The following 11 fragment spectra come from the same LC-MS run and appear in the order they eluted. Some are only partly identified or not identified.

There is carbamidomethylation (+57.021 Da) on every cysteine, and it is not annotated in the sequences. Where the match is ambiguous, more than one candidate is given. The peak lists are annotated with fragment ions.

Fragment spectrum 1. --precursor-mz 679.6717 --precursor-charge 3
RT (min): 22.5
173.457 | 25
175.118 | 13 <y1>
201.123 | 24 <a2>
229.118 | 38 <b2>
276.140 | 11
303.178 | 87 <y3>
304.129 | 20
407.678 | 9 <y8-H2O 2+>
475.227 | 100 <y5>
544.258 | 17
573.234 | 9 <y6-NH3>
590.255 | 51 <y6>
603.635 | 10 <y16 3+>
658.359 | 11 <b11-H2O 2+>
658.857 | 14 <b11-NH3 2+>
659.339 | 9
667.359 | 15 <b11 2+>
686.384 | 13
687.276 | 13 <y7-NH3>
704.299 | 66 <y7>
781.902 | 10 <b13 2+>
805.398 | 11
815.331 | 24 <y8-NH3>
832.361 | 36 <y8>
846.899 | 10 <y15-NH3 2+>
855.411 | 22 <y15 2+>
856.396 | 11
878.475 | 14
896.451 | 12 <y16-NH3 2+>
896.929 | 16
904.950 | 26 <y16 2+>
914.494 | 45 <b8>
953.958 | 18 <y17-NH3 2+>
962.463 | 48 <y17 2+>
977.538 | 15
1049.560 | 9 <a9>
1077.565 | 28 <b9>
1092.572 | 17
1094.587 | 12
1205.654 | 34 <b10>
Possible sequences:
#1 IDVTSRLEYKQNN(deam)GDAGR, near certain, 99%
Precursor error: +0.5 ppm; Intensity explained: 80%; Backbone bonds with an ion: 11 of 17; Precursor neutral mass: 2035.993 Da

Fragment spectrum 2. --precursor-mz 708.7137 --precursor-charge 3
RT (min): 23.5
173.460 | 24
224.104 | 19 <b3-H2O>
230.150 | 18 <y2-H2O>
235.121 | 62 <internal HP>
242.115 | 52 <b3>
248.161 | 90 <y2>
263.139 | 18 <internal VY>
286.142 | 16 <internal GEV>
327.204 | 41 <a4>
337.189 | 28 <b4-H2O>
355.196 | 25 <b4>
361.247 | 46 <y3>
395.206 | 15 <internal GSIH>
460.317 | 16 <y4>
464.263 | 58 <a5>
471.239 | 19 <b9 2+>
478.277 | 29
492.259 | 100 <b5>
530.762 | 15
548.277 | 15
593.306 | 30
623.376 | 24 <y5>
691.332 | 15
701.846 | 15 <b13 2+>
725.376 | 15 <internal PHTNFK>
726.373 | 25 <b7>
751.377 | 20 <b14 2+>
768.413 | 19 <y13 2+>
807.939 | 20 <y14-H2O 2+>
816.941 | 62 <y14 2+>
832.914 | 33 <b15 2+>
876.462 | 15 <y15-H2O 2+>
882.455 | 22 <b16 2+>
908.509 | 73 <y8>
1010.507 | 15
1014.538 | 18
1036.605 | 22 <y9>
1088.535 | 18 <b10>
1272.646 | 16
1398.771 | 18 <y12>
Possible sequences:
#1 PGSIHPHTNFKGEVYVLTK, near certain, 99%
Precursor error: +1.4 ppm; Intensity explained: 85%; Backbone bonds with an ion: 13 of 18; Precursor neutral mass: 2123.119 Da

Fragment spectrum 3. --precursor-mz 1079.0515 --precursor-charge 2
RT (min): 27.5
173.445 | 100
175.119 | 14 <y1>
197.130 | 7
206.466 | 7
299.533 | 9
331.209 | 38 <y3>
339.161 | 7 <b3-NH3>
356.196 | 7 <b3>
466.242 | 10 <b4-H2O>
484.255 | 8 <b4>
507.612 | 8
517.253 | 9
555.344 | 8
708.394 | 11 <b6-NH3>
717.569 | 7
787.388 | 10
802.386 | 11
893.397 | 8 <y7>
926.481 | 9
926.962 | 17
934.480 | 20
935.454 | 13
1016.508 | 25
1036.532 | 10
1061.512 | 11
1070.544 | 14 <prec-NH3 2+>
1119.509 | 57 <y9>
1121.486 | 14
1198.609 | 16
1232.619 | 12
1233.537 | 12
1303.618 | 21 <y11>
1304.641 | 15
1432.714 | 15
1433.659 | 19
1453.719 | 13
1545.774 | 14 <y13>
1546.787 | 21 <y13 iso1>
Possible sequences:
#1 QLNQKLEALPEEQW(kyn)DGVR, long shot, 35%
Precursor neutral mass: 2156.088 Da

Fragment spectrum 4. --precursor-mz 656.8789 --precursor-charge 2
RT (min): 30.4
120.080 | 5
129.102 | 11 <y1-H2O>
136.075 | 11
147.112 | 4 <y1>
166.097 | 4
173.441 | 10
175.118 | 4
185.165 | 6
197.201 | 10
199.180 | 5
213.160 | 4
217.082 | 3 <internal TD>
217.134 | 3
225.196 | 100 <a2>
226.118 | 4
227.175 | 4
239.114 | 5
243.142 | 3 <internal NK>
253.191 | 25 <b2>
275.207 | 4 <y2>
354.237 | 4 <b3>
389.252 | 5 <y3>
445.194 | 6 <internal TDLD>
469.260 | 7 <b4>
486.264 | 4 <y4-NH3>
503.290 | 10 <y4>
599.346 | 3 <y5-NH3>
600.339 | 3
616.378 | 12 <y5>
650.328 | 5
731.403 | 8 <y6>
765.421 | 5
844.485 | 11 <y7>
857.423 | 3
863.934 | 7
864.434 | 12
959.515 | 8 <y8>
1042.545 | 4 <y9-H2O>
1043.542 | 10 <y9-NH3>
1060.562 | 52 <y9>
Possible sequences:
#1 (+26)-IITDLDLNNKK, long shot, 35%
#2 (+26)-LITDLDLNNKK, long shot, 35%
These differ only by I and L, which have the same mass.
Precursor neutral mass: 1311.743 Da

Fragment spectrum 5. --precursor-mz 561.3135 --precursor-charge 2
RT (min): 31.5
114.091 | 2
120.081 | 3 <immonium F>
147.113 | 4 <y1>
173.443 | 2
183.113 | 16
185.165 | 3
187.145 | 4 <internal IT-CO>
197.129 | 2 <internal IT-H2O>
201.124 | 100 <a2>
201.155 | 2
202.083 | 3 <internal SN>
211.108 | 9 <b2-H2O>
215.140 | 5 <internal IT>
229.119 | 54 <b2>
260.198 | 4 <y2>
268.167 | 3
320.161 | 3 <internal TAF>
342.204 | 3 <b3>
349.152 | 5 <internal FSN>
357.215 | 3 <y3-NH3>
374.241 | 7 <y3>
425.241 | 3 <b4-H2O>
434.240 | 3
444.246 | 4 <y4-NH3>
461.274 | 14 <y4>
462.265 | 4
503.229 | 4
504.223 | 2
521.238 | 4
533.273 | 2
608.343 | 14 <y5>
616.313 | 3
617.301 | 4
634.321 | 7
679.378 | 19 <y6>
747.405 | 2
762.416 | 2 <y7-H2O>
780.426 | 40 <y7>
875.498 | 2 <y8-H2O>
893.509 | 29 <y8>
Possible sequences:
#1 (ac)-SVITAFSNIK, likely, 80%
Precursor neutral mass: 1120.612 Da

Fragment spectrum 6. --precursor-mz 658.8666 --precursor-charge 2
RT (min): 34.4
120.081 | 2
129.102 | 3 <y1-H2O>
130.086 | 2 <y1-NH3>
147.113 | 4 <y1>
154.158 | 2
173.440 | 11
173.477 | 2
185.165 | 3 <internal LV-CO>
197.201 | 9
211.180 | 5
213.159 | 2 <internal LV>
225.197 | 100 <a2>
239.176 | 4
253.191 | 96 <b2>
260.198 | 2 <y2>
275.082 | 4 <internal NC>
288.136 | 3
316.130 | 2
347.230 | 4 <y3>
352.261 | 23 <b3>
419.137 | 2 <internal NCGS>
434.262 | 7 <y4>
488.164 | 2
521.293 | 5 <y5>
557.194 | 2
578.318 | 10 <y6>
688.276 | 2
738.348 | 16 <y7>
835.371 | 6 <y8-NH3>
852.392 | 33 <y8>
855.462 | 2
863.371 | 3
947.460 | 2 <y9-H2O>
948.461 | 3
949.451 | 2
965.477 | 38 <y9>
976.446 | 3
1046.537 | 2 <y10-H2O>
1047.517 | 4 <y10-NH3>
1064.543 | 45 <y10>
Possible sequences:
#1 (+26)-ILVINCGSSSLK, likely, 70%
Precursor neutral mass: 1315.719 Da

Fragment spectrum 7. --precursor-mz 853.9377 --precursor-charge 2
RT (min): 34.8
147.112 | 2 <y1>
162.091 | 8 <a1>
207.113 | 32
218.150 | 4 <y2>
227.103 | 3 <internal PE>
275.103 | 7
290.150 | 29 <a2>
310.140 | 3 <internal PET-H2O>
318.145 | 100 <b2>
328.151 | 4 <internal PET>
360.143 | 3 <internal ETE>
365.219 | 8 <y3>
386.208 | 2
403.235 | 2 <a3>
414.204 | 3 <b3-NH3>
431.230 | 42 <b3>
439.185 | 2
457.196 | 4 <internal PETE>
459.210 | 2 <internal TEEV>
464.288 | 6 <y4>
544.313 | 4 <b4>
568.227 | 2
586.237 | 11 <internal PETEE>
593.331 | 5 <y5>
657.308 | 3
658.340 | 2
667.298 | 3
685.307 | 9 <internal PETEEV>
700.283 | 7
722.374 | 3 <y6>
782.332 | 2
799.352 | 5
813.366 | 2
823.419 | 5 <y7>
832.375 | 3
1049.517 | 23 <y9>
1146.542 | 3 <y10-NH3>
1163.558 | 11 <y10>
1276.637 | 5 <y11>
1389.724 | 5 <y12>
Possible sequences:
#1 (+26)-YQLINPETEEVFAK, very likely, 90%
Precursor error: +2.7 ppm; Intensity explained: 81%; Backbone bonds with an ion: 11 of 13; Precursor neutral mass: 1705.861 Da

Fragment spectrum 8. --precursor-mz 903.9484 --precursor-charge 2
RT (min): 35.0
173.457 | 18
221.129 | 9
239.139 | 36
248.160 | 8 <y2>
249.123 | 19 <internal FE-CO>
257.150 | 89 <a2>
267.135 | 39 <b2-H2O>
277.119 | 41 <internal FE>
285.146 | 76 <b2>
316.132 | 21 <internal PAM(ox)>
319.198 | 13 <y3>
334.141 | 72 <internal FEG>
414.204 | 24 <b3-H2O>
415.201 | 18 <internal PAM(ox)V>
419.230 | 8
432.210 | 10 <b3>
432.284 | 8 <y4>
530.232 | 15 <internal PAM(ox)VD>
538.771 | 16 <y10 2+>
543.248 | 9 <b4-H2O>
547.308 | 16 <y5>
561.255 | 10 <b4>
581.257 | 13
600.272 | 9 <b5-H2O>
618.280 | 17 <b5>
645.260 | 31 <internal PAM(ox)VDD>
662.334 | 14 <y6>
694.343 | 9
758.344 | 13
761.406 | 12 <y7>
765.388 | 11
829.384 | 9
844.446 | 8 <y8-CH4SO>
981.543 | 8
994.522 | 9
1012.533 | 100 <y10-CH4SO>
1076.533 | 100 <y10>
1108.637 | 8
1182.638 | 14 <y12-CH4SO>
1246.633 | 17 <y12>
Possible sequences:
#1 (ac)-EIFEGLPAM(ox)VDDIATK, toss-up, 60%
Precursor neutral mass: 1805.882 Da

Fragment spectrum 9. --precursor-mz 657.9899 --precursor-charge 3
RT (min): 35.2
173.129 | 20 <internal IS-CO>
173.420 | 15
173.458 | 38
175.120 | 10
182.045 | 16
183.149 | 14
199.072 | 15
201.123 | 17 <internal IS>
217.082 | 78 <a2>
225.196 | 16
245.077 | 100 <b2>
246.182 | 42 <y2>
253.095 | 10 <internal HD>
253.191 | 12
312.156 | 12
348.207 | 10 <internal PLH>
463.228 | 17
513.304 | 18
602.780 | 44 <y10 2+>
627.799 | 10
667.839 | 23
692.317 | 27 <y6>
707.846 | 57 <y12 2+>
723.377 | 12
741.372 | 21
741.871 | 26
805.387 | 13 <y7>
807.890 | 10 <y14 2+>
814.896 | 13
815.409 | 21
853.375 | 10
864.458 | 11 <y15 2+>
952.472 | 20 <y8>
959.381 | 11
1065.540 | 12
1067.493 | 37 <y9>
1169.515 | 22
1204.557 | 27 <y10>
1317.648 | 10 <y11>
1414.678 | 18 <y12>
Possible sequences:
#1 N(deam)EISLPLHDFLSEDDVK, very likely, 90%
Precursor error: +0.3 ppm; Intensity explained: 60%; Backbone bonds with an ion: 10 of 16; Precursor neutral mass: 1970.948 Da

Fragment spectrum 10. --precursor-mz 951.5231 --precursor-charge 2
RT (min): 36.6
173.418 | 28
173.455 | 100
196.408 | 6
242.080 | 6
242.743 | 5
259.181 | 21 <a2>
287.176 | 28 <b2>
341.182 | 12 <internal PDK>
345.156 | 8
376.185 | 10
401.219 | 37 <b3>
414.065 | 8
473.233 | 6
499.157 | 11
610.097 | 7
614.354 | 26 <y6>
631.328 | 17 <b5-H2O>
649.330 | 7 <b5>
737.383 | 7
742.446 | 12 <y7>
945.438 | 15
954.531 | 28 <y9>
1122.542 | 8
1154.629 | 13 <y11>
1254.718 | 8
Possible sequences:
#1 (+26)-IFNFTVSIPDKPGELAK, toss-up, 40%
Precursor neutral mass: 1901.032 Da

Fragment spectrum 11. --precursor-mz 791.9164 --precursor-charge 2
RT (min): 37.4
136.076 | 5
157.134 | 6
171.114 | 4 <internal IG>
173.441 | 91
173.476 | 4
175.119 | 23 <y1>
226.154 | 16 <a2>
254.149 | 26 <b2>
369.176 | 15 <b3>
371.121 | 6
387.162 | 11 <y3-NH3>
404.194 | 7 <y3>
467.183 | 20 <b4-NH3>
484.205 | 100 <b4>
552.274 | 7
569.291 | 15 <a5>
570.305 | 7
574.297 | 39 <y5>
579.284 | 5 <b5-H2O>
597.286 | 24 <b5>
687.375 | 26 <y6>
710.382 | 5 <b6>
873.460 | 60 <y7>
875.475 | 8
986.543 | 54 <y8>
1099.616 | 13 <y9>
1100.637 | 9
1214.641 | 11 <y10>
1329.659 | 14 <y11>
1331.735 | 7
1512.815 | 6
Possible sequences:
#1 (+26)-INDDIIWIGINDR, very likely, 85%
Precursor error: +2.0 ppm; Intensity explained: 76%; Backbone bonds with an ion: 9 of 12; Precursor neutral mass: 1581.818 Da

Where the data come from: Sample species: Fusobacterium nucleatum subsp. nucleatum ATCC 23726. Proteins alkylated, acetone precipitated and trypsin digested; peptides desalted and analysed by nano LC-MS/MS on an Orbitrap Fusion with PicoView ion source. Sample details: strain: ATCC 23726. The proteins were cleaved with trypsin. Instrument: Orbitrap Fusion (fragmentation by HCD).